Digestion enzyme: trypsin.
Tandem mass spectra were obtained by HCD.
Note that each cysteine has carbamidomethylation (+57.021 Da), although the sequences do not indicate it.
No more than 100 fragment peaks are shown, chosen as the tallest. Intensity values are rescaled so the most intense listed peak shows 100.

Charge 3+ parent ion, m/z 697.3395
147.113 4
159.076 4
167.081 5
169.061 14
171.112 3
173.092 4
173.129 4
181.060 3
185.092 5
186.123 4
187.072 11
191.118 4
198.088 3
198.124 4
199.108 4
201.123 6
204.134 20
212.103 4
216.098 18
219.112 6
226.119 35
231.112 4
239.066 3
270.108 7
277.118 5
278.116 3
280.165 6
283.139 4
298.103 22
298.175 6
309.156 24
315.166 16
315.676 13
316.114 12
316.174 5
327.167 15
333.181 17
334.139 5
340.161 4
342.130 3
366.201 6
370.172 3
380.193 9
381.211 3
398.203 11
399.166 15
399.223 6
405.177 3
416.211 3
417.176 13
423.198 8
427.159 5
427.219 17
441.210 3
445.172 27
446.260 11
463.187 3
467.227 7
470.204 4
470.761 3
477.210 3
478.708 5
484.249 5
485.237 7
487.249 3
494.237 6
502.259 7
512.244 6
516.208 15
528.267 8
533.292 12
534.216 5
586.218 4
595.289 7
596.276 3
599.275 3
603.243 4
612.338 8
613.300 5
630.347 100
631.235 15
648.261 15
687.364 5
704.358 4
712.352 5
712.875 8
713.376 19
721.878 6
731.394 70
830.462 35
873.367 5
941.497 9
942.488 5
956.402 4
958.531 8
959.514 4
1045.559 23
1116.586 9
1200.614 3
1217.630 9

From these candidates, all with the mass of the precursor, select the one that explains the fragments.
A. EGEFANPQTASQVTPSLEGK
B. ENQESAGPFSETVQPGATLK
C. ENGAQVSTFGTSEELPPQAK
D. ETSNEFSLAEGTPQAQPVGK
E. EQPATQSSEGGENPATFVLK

EGEFANPQTASQVTPSLEGK, option A. Matched b and y ions by option: 21 for A, 1 for B, 2 for C, 2 for D and 1 for E.

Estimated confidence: firm
Peak assignments: 147.11 (y1); 204.13 (y2); 333.18 (y3); 446.26 (y4); 533.29 (y5); 630.35 (y6); 315.68 (y6++); 731.39 (y7); 366.20 (y7++); 830.46 (y8); 958.53 (y9); 1045.56 (y10); 1116.59 (y11); 1217.63 (y12); 721.88 (y14++); 187.07 (b2); 316.11 (b3); 463.19 (b4); 534.22 (b5); 648.26 (b6); 873.37 (b8); 186.12 (y2-H2O); 315.17 (y3-H2O); 612.34 (y6-H2O); 713.38 (y7-H2O); 941.50 (y9-NH3); 470.76 (y9-H2O++); 1200.61 (y12-NH3); 712.88 (y14-H2O++); 169.06 (b2-H2O); 298.10 (b3-H2O); 445.17 (b4-H2O); 516.21 (b5-H2O); 631.24 (b6-NH3); 956.40 (b9-H2O); 159.08 (a2); 167.08 (internal-PS-H2O); 171.11 (internal-TP-CO); 173.09 (internal-TA); 173.13 (internal-VT-CO); 185.09 (internal-PS); 191.12 (internal-FA-CO); 198.09 (internal-SQ-H2O); 198.12 (internal-PQ-CO); 199.11 (internal-TP); 201.12 (internal-VT); 212.10 (internal-NP); 216.10 (internal-SQ); 219.11 (internal-FA); 226.12 (internal-PQ); 277.12 (internal-EF); 280.17 (internal-VTP-H2O); 283.14 (internal-ANP); 298.18 (internal-VTP); 309.16 (internal-PQT-H2O); 327.17 (internal-PQT); 334.14 (internal-GEF); 340.16 (internal-NPQ); 398.20 (internal-PQTA); 399.22 (internal-TPSL); 405.18 (internal-GEFA); 416.21 (internal-SQVT); 427.22 (internal-PSLE); 441.21 (internal-NPQT); 485.24 (internal-PQTAS)